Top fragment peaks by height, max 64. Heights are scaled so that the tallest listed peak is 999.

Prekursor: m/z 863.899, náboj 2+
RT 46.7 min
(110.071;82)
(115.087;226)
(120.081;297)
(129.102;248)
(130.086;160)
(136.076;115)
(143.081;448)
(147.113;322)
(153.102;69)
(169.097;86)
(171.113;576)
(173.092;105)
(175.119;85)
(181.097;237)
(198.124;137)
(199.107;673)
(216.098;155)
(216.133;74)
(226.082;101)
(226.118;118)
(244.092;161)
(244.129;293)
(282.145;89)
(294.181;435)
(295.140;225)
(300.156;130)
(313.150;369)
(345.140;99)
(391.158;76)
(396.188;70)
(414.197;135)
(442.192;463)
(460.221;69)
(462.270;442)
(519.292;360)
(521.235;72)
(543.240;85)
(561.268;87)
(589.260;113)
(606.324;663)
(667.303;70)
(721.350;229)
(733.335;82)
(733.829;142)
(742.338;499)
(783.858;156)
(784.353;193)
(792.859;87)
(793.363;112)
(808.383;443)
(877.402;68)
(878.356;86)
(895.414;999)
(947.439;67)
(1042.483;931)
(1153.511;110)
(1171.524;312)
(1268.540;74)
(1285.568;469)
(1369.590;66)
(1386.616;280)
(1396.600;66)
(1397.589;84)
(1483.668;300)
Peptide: AATPTNEFSSDSGPAFK
Confidence: 99%
Alternatives: -
Modifications: none
Theoretical neutral mass: 1725.7846 Da
Intensity explained: 92%
Protein: Dorsal interacting protein 1, isoform B (Dlip1, M9PGR0)
Location: 135-151
Organism: Drosophila melanogaster
Measured neutral mass: 1725.783 Da
Order not shown by the fragments: P14-A15
Assignments: 115.09 is a2; 120.08 is Imm-F; 129.10 is y1-H2O; 130.09 is y1-NH3; 143.08 is b2; 147.11 is y1; 169.10 is PA internal; 171.11 is TP-CO internal; 173.09 is AT internal; 181.10 is TP-H2O internal; 199.11 is TP internal; 216.10 is TN internal; 216.13 is a3; 226.08 is NE-H2O internal; 226.12 is b3-H2O; 244.09 is NE internal; 244.13 is b3; 282.15 is TPT-H2O internal; 294.18 is y2; 295.14 is PTN-H2O internal; 300.16 is TPT internal; 313.15 is PTN internal; 345.14 is TNE internal; 391.16 is NEF internal; 414.20 is TPTN internal; 442.19 is PTNE internal; 462.27 is y4; 519.29 is y5; 589.26 is PTNEF internal; 606.32 is y6; 667.30 is b7-H2O; 721.35 is y7; 733.34 is y14-H2O^2; 733.83 is y14-NH3^2; 742.34 is y14^2; 783.86 is y15-H2O^2; 784.35 is y15-NH3^2; 792.86 is y15^2; 793.36 is y15^2 13C; 808.38 is y8; 877.40 is y9-H2O; 895.41 is y9; 1042.48 is y10; 1153.51 is y11-H2O; 1171.52 is y11; 1268.54 is y12-NH3; 1285.57 is y12; 1369.59 is y13-NH3; 1386.62 is y13; 1483.67 is y14

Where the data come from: Sample species: Drosophila melanogaster. Digestion of the proteins employed trypsin. Note that the data were acquired on Q Exactive with HCD fragmentation.